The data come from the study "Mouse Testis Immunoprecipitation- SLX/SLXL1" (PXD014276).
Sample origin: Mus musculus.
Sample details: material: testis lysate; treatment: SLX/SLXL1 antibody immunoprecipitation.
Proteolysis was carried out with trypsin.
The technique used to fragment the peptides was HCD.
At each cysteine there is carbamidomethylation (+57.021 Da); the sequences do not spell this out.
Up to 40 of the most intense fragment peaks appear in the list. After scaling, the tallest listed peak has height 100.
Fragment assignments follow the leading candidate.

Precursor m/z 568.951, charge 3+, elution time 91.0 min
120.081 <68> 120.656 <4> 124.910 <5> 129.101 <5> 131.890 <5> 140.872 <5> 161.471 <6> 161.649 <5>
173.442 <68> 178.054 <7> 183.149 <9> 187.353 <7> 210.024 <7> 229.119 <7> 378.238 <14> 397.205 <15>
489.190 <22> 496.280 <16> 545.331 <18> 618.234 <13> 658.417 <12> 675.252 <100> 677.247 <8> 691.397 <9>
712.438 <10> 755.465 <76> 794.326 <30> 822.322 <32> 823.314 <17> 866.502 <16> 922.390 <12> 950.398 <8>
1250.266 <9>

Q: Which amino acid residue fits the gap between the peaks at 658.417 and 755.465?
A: The separation is 97.048, consistent with proline (P) at residue mass 97.053.

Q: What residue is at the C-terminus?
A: Lysine, symbol K.

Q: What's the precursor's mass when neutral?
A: Computed: 1703.831 Da. Method: (m/z − 1.00728) × 3.

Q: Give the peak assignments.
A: y5 (545.331) | y6 (658.417) | y7 (755.465) | y7(2+) (378.238) | b4 (489.190) | b5 (618.234) | b6 (675.252) | b7 (822.322) | y1-18 (129.101) | y8-17 (866.502) | a7 (794.326) | int EV (229.119) | int PLGEV (496.280) | imm(F) (120.081)

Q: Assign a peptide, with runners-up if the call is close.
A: RGCDEGFQPLGEVIK 0.99